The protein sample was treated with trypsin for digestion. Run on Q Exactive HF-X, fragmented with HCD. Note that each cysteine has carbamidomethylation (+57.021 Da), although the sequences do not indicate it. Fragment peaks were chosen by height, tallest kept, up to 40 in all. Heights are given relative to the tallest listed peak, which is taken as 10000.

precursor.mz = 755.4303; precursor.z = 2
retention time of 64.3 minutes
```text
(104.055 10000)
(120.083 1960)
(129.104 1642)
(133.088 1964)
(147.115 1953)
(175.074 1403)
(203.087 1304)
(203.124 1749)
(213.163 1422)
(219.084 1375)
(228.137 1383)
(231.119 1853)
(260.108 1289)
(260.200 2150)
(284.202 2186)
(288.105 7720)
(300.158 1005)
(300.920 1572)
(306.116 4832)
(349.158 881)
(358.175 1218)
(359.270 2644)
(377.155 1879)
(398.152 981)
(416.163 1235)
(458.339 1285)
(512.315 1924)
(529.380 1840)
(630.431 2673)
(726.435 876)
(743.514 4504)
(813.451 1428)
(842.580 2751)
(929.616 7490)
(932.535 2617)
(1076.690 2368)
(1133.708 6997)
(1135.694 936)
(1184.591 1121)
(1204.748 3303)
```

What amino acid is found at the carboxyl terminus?
That is lysine (K).

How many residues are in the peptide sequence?
The peptide is 15 residues long.

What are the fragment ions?
imm M: 104.055
imm F: 120.083
y1-H2O+: 129.104
y1+: 147.115
b2+: 175.074
internal MA: 203.087
internal VL: 213.163
internal SM: 219.084
internal MAG: 260.108
y2+: 260.200
b3-H2O+: 288.105
b3+: 306.116
a4+: 349.158
y3+: 359.270
b4+: 377.155
b5-H2O+: 416.163
y4+: 458.339
y5+: 529.380
y6+: 630.431
y7+: 743.514
y8+: 842.580
y9+: 929.616
y10+: 1076.690
y11+: 1133.708
y12+: 1204.748

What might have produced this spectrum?
1. SSMAGFSVLTAVVLK (99%)

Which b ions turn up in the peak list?
b2, b3 and b4.